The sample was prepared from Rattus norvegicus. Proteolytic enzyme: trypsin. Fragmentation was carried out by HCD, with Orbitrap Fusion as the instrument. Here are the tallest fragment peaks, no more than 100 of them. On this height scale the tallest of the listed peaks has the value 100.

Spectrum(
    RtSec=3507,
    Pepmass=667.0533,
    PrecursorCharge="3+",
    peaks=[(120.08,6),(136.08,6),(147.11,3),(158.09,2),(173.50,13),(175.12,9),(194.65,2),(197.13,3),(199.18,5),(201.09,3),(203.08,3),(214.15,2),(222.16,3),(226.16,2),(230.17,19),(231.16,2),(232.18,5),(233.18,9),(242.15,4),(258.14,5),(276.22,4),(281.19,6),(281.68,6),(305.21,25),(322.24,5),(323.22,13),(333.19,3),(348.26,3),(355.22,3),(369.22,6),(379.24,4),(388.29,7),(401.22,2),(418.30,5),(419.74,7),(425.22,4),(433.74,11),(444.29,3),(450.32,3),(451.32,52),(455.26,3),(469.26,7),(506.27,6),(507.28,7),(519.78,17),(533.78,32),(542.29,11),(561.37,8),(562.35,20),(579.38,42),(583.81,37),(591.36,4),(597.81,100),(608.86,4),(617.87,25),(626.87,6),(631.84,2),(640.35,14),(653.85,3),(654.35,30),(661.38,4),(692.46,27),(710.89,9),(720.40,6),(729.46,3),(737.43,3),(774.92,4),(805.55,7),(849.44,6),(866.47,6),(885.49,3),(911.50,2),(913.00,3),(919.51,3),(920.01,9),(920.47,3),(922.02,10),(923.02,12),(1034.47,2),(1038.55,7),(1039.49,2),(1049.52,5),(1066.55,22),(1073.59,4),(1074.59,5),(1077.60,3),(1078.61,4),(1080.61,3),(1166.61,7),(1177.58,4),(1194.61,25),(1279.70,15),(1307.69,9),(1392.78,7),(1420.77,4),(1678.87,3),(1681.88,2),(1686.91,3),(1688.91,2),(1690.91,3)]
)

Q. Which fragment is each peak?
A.
mz,ion
451.32,y1 +K[+304.2071]
226.16,y1(2+)
579.38,y2 +Q
692.46,y3 +I
805.55,y4 +I
231.16,b1(2+) +[+304.2071]-R
737.43,b3 +FE
369.22,b3(2+)
866.47,b4 +E
433.74,b4(2+)
469.26,b5(2+) +A
1066.55,b6 +E
533.78,b6(2+)
1194.61,b7 +Q
597.81,b7(2+)
1307.69,b8 +I
654.35,b8(2+)
1420.77,b9 +I
710.89,b9(2+)
774.92,b10(2+) +Q
561.37,y2-H2O
562.35,y2-NH3
281.68,y2-NH3(2+)
591.36,b2-NH3
720.40,b3-NH3
849.44,b4-NH3
425.22,b4-NH3(2+)
920.47,b5-NH3
1049.52,b6-NH3
1177.58,b7-NH3
1038.55,a6
1166.61,a7
1279.70,a8
1392.78,a9
661.38,precursor-NH3(3+)
201.09,internal-EA
214.15,internal-QI-CO
242.15,internal-QI
120.08,Imm-F
305.21,cleaved tag

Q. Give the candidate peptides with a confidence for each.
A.
- [+304.2071]-RFEEAEQIIQK[+304.2071] (firm, 99%)

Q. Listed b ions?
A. b1, b3, b4, b5, b6, b7, b8, b9 and b10.

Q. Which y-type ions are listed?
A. y1, y2, y3 and y4.

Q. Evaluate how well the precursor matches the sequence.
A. Calculated m/z 667.0538 implies an error of -0.7 ppm.